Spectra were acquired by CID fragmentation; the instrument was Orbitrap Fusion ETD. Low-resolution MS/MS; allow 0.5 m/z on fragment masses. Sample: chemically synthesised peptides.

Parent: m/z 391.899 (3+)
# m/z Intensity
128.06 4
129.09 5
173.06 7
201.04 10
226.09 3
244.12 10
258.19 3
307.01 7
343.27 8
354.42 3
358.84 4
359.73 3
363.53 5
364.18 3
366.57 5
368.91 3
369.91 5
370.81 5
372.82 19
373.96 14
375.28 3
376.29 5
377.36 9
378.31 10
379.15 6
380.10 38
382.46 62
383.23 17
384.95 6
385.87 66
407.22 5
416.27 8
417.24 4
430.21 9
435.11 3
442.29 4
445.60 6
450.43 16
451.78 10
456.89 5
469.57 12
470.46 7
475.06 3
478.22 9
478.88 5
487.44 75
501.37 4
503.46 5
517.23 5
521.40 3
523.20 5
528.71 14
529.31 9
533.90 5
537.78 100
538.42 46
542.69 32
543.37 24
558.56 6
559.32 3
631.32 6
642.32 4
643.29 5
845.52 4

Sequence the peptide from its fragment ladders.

The precursor is at m/z 391.899, its charge is 3+, and its neutral mass is 1172.675 Da.

y series, reading in from the C-terminus, initial value water plus a proton (19.018):
y2 244.12: +225.10 = a gap that fits K/Q + P (order open)
y3 343.27: +99.15 = V
y4 430.21: +86.94 = S
y5 517.23: +87.02 = S
y? 631.32: +114.09 = a mass that would fit N, or G + G
y? 845.52: +214.20 = a gap that fits D + V, or L/I + T (order open)
How far from the last y ion to MH+? 328.16 = a gap that this step does not resolve

b series | from N-terminus | start H+ (1.007):
b2 201.04: +200.03 = a gap that fits A + E, or L/I + S, or T + V (order open)
b4 442.29: +241.25 = a gap that fits K/Q + L/I (order open)
b5 543.37: +101.08 = T

Joining the ladders at b 201.04 and y 845.52: 128.13 = K/Q
Joining the ladders at b 442.29 and y 845.52: 113.12 = L/I

Together the steps give <200.03>(K/Q)LT<114.09>SSV<225.10>, with each open stretch written as its mass. L = Leu or Ile.

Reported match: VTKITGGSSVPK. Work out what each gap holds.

VT accounts for the 200.03 gap (calc. 200.116).
GG accounts for the 114.09 gap (calc. 114.043).
PK accounts for the 225.10 gap (calc. 225.148).
Its calculated mass is 1172.676 Da, and the precursor gives 1172.675.

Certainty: 99%
Fragment annotation: y2+ 244.12 | y3+ 343.27 | y4+ 430.21 | y5+ 517.23 | y7+ 631.32 | y9+ 845.52 | y10++ 487.44 | y11++ 537.78 | b2+ 201.04 | b4+ 442.29 | b5+ 543.37 | b8++ 372.82 | b9++ 416.27 | y1-H2O+ 129.09 | y2-H2O+ 226.09 | y10-H2O++ 478.22 | a2+ 173.06 | parent-H2O+++ 385.87